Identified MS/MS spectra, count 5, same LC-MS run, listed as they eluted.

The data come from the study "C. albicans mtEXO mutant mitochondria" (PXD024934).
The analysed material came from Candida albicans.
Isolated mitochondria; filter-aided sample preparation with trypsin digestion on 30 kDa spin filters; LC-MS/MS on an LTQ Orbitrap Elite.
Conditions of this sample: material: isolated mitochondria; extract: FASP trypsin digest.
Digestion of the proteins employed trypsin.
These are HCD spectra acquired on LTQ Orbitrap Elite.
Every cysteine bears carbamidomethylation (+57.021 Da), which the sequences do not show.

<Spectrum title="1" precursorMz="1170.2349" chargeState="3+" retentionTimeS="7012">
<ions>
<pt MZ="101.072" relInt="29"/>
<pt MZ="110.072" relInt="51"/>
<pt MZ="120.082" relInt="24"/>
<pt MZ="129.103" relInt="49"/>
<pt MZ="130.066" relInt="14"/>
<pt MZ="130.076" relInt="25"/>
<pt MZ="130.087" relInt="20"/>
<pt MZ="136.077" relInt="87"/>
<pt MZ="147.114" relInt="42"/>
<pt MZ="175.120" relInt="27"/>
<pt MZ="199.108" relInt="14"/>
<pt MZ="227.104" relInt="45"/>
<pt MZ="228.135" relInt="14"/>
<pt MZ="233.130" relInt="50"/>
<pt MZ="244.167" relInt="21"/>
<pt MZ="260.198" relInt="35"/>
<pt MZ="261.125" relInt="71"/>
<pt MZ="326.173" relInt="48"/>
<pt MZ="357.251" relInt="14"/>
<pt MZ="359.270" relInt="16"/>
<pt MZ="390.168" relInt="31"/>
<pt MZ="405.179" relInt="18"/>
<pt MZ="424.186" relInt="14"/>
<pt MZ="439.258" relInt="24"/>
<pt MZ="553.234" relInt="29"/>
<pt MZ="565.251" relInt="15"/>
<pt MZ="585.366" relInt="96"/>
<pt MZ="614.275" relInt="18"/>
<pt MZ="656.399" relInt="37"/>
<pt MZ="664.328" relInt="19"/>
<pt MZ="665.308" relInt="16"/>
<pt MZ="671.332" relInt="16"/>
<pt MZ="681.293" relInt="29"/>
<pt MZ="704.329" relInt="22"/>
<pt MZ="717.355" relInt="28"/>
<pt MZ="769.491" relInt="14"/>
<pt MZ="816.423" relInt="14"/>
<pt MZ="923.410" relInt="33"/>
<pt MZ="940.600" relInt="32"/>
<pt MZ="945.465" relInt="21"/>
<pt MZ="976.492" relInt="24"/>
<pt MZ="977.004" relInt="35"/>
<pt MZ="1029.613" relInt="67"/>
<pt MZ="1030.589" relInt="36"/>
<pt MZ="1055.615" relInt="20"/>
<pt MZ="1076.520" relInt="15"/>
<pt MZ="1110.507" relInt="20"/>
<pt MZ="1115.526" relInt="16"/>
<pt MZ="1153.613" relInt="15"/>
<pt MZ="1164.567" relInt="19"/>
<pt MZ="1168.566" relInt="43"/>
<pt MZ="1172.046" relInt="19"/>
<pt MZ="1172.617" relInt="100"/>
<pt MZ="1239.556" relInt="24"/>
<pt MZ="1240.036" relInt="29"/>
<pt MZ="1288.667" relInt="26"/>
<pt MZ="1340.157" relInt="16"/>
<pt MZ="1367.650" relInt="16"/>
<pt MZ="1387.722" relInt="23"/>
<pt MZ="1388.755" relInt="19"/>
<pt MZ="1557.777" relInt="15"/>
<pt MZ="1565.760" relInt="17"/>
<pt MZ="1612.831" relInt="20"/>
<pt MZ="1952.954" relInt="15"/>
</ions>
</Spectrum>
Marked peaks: 147.114 (y1 +K) | 260.198 (y2 +L) | 359.270 (y3 +V) | 585.366 (y5 +PE) | 656.399 (y6 +A) | 769.491 (y7 +L) | 1029.613 (y9 +PY) | 1288.667 (y12 +GSD) | 1387.722 (y13 +V) | 976.492 (y18^2) | 1340.157 (y25^2) | 261.125 (b2 +YP) | 424.186 (b3 +Y) | 553.234 (b4 +E) | 681.293 (b5 +Q) | 1239.556 (b22^2) | 129.103 (y1-18) | 130.087 (y1-17) | 233.130 (a2) | 199.108 (internal-PE-28) | 227.104 (internal-PE) | 326.173 (internal-PEV) | 390.168 (internal-PYE) | 405.179 (internal-EQF) | 439.258 (internal-PEVL) | 664.328 (internal-PCHGIV) | 101.072 (immonium Q) | 110.072 (immonium H) | 120.082 (immonium F) | 136.077 (immonium Y)
Possible identities: {"YPYEQFGNNNSIQPCHGIVGSDPYLAPEVLK with an M+2 precursor": "fairly high"}
Molecular formula: C158H232N40O49S | Calculated monoisotopic mass: 3505.6613 Da | Protein's organism: Candida albicans

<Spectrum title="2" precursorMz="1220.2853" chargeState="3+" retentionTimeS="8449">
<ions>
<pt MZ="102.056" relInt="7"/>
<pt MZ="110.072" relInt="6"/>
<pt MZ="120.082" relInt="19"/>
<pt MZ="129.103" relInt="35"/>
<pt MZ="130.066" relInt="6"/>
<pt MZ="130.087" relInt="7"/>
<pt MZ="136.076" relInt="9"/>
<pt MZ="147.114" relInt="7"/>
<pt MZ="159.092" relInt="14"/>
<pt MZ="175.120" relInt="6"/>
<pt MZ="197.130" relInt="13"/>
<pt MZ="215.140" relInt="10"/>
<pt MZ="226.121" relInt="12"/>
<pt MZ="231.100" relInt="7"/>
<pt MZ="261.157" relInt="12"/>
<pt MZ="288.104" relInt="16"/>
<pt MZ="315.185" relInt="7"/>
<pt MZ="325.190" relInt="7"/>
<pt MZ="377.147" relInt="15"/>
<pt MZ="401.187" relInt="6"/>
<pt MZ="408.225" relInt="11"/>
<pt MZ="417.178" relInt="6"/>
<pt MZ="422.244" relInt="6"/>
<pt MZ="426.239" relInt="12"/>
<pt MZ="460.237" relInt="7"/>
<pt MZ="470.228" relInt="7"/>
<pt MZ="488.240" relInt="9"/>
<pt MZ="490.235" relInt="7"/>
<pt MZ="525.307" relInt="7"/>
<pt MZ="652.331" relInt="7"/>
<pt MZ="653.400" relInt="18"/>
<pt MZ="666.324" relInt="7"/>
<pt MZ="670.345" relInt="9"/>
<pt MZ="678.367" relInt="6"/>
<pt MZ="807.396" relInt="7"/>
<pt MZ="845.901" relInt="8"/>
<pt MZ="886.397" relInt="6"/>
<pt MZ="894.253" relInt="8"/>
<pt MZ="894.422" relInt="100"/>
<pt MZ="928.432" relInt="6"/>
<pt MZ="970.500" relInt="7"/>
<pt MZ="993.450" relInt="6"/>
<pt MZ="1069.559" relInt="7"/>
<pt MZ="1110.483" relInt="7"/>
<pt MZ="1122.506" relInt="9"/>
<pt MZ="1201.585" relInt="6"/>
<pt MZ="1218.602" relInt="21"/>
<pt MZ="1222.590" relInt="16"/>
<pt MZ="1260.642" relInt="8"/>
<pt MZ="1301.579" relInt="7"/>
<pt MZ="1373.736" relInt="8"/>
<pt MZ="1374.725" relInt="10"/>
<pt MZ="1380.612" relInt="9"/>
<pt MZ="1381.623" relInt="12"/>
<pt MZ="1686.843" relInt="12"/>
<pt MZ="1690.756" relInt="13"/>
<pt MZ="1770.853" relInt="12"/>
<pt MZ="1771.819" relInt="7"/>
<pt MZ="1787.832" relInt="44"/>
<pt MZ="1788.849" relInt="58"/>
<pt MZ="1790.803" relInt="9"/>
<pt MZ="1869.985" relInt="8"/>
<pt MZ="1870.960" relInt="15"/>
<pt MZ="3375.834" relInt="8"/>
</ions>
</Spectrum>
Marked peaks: 147.114 (y1 +K) | 261.157 (y2 +N) | 408.225 (y3 +F) | 666.324 (y5 +EE) | 1110.483 (y8 +EWE) | 1690.756 (y13) | 845.901 (y13^2) | 1787.832 (y14 +P) | 894.422 (y14^2) | 215.140 (b2 +LT) | 488.240 (b5 +ESG) | 1869.985 (b18) | 129.103 (y1-18) | 130.087 (y1-17) | 197.130 (b2-18) | 470.228 (b5-18) | 670.345 (b7-18) | 325.190 (internal-PLN) | 417.178 (internal-TEW) | 422.244 (internal-PPLN) | 426.239 (internal-PVTGA) | 525.307 (internal-PVTGAV) | 102.056 (immonium E) | 120.082 (immonium F) | 159.092 (immonium W) | 1788.849 (y14 iso1)
Possible identities: {"LTESGLSITEWKPVTGAVPPLNQQEWEEEFNK with an M+2 precursor": "fairly high"}
Molecular formula: C165H250N40O54 | Calculated monoisotopic mass: 3655.8046 Da | Protein's organism: Candida albicans

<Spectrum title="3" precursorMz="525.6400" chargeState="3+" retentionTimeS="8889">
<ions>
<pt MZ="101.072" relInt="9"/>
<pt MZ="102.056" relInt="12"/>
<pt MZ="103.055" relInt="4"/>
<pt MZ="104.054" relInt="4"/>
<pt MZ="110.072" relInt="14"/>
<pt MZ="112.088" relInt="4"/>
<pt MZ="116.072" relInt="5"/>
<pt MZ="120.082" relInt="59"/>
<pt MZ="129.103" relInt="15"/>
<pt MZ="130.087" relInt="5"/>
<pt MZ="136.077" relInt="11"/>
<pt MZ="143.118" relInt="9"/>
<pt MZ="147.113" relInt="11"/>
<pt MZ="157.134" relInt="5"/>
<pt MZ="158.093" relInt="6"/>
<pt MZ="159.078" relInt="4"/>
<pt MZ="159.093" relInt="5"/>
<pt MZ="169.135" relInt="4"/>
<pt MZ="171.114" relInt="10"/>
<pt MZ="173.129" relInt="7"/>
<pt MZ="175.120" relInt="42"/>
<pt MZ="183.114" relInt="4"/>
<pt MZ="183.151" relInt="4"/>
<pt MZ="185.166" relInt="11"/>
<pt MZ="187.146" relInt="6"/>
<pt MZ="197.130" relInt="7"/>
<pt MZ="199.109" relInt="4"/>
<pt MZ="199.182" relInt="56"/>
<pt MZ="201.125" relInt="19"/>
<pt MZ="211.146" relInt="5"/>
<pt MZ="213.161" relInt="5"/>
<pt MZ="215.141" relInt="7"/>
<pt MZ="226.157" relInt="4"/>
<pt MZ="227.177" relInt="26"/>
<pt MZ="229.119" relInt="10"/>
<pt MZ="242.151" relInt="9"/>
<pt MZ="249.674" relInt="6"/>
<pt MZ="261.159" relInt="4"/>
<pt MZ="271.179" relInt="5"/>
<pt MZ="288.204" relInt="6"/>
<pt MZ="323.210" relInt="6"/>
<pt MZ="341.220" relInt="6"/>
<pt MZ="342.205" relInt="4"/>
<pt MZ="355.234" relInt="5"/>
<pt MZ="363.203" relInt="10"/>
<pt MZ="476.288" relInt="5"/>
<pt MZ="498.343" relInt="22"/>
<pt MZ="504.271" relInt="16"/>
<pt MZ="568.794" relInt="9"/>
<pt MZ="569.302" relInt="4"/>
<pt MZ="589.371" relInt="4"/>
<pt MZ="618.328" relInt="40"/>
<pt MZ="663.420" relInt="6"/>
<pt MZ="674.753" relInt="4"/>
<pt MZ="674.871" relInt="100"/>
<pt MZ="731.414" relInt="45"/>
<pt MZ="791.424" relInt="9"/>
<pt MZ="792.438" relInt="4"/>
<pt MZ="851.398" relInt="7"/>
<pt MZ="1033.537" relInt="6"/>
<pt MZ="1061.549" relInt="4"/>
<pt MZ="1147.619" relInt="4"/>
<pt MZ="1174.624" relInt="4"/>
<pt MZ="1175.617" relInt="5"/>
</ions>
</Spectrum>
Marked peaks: 175.120 (y1 +R) | 288.204 (y2 +I) | 498.343 (y4 +PL) | 249.674 (y4^2) | 504.271 (y9^2) | 568.794 (y10^2 +E) | 618.328 (y11^2 +V) | 674.871 (y12^2 +I) | 731.414 (y13^2 +L) | 227.177 (b2 +IL) | 1174.624 (b11) | 158.093 (y1-17) | 271.179 (y2-17) | 199.182 (a2) | 143.118 (internal-GL-28) | 171.114 (internal-GL) | 183.151 (internal-PL-28) | 185.166 (internal-IV-28) | 201.125 (internal-VE-28) | 211.146 (internal-PL) | 213.161 (internal-IV) | 229.119 (internal-VE) | 342.205 (internal-IVE) | 102.056 (immonium E) | 104.054 (immonium M) | 112.088 (immonium R-17) | 1175.617 (b11 iso1)
Possible identities: {"ILIVEMGGLEPLIR, carrying a sodium ion in place of a proton (+21.982 Da) at an undetermined site": "fairly high"}
Protein's organism: Candida albicans

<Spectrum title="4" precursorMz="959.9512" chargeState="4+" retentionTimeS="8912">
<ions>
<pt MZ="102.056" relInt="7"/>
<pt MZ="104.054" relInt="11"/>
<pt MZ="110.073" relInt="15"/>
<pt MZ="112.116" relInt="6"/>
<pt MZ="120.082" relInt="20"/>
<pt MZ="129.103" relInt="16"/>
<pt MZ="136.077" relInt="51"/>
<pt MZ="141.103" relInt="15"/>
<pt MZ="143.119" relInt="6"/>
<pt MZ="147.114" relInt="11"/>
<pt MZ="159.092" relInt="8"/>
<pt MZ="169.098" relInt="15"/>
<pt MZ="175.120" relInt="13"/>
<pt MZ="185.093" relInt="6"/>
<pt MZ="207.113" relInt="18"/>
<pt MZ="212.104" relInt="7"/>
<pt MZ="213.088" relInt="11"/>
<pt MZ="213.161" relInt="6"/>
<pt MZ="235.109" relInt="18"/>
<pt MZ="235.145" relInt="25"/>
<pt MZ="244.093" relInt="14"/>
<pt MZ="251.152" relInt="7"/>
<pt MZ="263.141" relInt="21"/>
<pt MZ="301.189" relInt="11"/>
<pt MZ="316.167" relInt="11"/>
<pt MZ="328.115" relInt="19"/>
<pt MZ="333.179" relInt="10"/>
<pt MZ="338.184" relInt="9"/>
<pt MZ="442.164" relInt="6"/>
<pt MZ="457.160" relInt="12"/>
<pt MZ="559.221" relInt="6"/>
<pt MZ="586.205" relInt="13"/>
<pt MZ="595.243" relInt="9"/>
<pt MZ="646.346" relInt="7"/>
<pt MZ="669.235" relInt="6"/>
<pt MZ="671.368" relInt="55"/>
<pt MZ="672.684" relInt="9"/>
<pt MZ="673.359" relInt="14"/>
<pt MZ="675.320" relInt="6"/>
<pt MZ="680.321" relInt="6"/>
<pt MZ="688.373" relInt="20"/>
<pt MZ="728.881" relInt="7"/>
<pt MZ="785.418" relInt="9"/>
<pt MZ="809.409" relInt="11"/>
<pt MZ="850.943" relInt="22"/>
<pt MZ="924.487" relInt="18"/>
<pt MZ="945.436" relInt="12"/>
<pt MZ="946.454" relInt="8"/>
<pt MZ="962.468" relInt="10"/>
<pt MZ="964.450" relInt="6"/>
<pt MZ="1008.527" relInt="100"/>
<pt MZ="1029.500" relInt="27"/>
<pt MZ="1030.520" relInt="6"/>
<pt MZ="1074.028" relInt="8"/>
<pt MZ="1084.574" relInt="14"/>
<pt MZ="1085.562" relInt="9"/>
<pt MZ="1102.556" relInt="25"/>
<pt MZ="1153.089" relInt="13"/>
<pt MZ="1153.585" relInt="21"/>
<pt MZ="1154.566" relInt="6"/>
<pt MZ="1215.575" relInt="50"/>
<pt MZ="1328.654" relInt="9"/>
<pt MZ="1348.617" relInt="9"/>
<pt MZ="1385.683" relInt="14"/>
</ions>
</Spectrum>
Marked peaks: 175.120 (y1 +R) | 688.373 (y6) | 1084.574 (y10) | 671.368 (y12^2 +TR) | 728.881 (y13^2 +D) | 785.418 (y14^2 +L) | 850.943 (y15^2 +M) | 924.487 (y16^2 +F) | 1008.527 (y18^2 +PA) | 672.684 (y18^3) | 1074.028 (y19^2 +M) | 1102.556 (y20^2 +G) | 1153.089 (y21^2 +T) | 263.141 (b2 +YV) | 945.436 (b8) | 235.145 (a2) | 141.103 (internal-AP-28) | 169.098 (internal-AP) | 185.093 (internal-PD-28) | 213.088 (internal-PD) | 213.161 (internal-VI) | 316.167 (internal-PAF) | 328.115 (internal-PDD) | 442.164 (internal-DYY) | 457.160 (internal-PDDE) | 586.205 (internal-PDDEE) | 675.320 (internal-PAFMLD) | 102.056 (immonium E) | 104.054 (immonium M) | 120.082 (immonium F) | 136.077 (immonium Y) | 1153.585 (y21^2 iso1)
Possible identities: {"YVIDYYGAPDDEETGMPAFMLDTRPALDNLTNAR with an M+2 precursor": "fairly high"}
Molecular formula: C168H252N42O57S2 | Calculated monoisotopic mass: 3833.7553 Da | Protein's organism: Candida albicans

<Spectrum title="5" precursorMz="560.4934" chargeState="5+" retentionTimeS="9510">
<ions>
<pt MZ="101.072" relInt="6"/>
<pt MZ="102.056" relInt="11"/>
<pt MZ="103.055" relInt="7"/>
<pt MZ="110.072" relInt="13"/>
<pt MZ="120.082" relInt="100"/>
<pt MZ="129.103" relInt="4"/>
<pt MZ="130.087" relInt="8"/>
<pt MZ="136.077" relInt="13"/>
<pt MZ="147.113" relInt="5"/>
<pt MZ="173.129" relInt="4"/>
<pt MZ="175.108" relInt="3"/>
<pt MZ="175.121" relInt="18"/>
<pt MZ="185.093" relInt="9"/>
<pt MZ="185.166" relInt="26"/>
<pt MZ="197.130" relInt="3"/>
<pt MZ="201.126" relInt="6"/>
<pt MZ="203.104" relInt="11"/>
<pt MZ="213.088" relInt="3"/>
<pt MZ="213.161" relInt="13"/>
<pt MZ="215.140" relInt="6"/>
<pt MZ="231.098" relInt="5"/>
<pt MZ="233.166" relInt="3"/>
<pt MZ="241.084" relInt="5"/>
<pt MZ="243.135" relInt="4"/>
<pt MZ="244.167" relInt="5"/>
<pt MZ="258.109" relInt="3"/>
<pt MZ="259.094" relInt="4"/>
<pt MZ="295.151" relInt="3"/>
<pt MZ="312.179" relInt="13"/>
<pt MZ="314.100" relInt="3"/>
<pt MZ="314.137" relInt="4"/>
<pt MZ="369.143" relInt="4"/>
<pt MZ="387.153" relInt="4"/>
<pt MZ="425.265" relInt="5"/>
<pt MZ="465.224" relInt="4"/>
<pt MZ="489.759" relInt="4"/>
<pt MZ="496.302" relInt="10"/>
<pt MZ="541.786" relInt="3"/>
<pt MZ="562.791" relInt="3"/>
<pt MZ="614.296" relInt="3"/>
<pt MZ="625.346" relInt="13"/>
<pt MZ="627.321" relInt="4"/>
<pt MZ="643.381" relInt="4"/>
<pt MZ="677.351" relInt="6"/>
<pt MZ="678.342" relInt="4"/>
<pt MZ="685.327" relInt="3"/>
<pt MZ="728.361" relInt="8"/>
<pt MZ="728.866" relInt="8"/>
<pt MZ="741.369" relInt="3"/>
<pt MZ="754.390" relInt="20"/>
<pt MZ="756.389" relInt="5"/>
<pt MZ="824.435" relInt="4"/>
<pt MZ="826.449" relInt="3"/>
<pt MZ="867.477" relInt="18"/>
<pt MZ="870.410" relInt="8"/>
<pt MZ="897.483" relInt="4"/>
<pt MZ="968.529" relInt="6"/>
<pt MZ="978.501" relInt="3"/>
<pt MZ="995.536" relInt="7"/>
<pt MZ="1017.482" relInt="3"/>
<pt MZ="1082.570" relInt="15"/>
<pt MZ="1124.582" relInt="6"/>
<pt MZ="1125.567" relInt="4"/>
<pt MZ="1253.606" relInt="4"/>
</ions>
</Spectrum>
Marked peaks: 175.121 (y1 +R) | 312.179 (y2 +H) | 425.265 (y3 +I) | 496.302 (y4 +A) | 625.346 (y5 +E) | 754.390 (y6 +E) | 867.477 (y7 +L) | 995.536 (y8 +Q) | 1124.582 (y9 +E) | 562.791 (y9^2) | 1253.606 (y10 +E) | 627.321 (y10^2) | 728.361 (y12^2 +TT) | 213.161 (b2 +VL) | 826.449 (b7) | 897.483 (b8 +A) | 968.529 (b9 +A) | 1082.570 (b10 +N) | 541.786 (b10^2) | 295.151 (y2-17) | 978.501 (y8-17) | 489.759 (y8-17^2) | 185.166 (a2) | 175.108 (internal-TT-28) | 185.093 (internal-TT-18) | 197.130 (internal-IT-18) | 203.104 (internal-TT) | 213.088 (internal-TE-18) | 215.140 (internal-IT) | 231.098 (internal-TE) | 241.084 (internal-EE-18) | 243.135 (internal-LE) | 258.109 (internal-EQ) | 259.094 (internal-EE) | 369.143 (internal-EEQ-18) | 387.153 (internal-EEQ) | 101.072 (immonium Q) | 102.056 (immonium E) | 110.072 (immonium H) | 120.082 (immonium F) | 136.077 (immonium Y) | 728.866 (y12^2 iso1)
Possible identities: {"VLELYHAAANFITTEEQLEEAIHR with an M+1 precursor": "high"}
Molecular formula: C125H193N33O40 | Calculated monoisotopic mass: 2796.4083 Da | Protein's organism: Candida albicans